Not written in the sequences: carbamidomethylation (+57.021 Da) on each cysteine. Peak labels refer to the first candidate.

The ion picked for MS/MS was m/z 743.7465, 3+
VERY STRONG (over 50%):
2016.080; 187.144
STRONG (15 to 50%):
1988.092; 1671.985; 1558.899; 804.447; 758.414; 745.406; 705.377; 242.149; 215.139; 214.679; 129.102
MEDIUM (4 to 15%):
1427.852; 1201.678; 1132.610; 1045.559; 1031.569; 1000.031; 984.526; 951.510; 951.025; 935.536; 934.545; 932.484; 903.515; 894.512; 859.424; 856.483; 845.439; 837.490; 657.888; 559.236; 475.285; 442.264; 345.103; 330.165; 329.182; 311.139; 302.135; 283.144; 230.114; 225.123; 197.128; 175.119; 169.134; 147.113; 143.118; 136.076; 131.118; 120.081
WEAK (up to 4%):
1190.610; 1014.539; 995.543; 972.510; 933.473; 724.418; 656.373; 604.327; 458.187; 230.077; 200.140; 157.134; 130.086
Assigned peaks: 147.113 y1, 475.285 y4, 604.327 y5, 705.377 y6, 804.447 y7, 903.515 y8, 1031.569 y9, 1132.610 y10, 1988.092 y18, 242.149 b2, 984.526 b9, 129.102 y1-H2O, 130.086 y1-NH3, 1014.539 y9-NH3, 225.123 b2-NH3, 302.135 internal TEA, 329.182 internal KEA, 330.165 internal VTE, 442.264 internal EALK
Proposed peptide: LQTEALKEAITQVVTEAKEK (very strong, 99%)
Formula: C97H169N25O34
Theoretical neutral mass: 2228.2264 Da
From protein: Ribosomal protein (LOC100828339, I1IT12)
Position in protein: 4-23
Taxon: Brachypodium distachyon
Measured neutral mass: 2228.218 Da

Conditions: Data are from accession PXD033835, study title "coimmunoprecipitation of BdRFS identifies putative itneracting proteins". The sample is from Brachypodium distachyon. Sample details: material: leaf; health: healthy; extract: co-immunoprecipitation eluate, in-gel trypsin digest. Digestion enzyme: trypsin. Run on Q Exactive HF. The software merged each recognised isotope cluster into one peak at charge 1.